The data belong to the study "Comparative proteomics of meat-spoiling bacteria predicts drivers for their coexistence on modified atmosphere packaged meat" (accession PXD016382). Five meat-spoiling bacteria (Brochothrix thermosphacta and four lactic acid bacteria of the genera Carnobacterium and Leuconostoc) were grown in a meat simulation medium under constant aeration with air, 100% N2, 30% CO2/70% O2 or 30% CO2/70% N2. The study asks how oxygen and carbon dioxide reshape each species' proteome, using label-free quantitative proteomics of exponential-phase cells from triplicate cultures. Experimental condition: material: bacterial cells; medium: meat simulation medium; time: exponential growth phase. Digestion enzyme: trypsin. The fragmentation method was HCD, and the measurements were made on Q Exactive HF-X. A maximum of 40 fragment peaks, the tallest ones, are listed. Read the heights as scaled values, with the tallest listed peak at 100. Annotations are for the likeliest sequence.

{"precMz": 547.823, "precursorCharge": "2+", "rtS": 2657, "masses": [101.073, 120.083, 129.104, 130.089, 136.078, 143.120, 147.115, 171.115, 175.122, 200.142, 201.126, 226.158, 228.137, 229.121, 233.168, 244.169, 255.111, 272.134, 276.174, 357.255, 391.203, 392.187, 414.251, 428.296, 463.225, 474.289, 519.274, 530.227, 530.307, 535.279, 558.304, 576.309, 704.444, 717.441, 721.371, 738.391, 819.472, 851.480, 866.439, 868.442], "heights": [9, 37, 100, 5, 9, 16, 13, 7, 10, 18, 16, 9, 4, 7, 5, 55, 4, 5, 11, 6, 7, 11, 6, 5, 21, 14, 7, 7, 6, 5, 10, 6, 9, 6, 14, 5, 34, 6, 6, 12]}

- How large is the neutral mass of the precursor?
  1093.631 Da, i.e. (m/z − 1.00728) × 2.

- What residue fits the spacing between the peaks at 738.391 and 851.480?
  The residue mass of leucine or isoleucine (L/I) is 113.084, which matches the gap of 113.089.

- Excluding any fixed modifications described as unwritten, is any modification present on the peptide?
  None.

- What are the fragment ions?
  y1	147.12
y2	244.17
y3	357.26
y4	428.30
y6	704.44
y7	819.47
y8²⁺	474.29
b2	276.17
b3	391.20
b6	738.39
b7	851.48
y1-H2O	129.10
y1-NH3	130.09
y2-H2O	226.16
b6-NH3	721.37
int(DYI)	392.19
int(DYIA)	463.23
F immonium	120.08
Y immonium	136.08

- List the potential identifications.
  FKDYIALPK
Match confidence: 99%

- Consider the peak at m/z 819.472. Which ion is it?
  m/z: 819.472 | Ion: y7 | Description: the last 7 residues (DYIALPK), charge 1+

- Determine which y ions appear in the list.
  y1, y2, y3, y4, y6, y7 and y8.